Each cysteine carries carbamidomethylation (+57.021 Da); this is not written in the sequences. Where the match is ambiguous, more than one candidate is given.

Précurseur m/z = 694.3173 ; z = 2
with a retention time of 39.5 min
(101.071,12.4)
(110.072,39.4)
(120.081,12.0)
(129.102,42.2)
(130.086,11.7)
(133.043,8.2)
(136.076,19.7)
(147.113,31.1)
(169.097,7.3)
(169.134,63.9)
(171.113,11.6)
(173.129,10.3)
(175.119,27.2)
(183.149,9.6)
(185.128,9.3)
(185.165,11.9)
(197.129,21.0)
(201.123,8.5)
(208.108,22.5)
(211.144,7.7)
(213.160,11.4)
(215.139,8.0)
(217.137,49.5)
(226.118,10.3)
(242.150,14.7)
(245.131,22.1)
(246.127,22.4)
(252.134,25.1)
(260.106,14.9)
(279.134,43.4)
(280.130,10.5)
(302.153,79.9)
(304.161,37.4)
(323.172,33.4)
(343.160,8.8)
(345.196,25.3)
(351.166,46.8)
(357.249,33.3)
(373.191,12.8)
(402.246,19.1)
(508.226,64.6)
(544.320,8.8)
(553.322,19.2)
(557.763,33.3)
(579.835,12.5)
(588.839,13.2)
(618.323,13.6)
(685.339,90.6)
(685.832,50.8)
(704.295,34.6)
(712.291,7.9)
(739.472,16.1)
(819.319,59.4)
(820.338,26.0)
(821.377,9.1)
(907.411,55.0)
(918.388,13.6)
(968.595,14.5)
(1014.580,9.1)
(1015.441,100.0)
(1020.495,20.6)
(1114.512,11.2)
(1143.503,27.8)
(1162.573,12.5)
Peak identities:
175.119	y1+
217.137	a2+
226.118	internal GAP
245.131	b2+
260.106	internal MGA
302.153	b3+
304.161	y2+
345.196	a4+
373.191	b4+
508.226	y9++
704.295	y6+
819.319	y7+
918.388	y8+
1015.441	y9+
1143.503	y11+
Hits:
* LMGAPVN(deam)GNNDER - confident
Calculated mass: 1386.6198 Da; Precursor error: +0.2 ppm; Matched intensity: 35%; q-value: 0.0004; Source protein: Kinase, STE STE20 (GL50803_0010609, A8BP53); Residues: 290-302; Taxon: Giardia intestinalis

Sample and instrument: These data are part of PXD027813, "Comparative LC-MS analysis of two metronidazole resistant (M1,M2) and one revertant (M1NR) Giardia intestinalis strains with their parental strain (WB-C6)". The sample was prepared from Giardia lamblia ATCC 50803. The protease used was trypsin. How were the spectra acquired? On Q Exactive Plus, using HCD.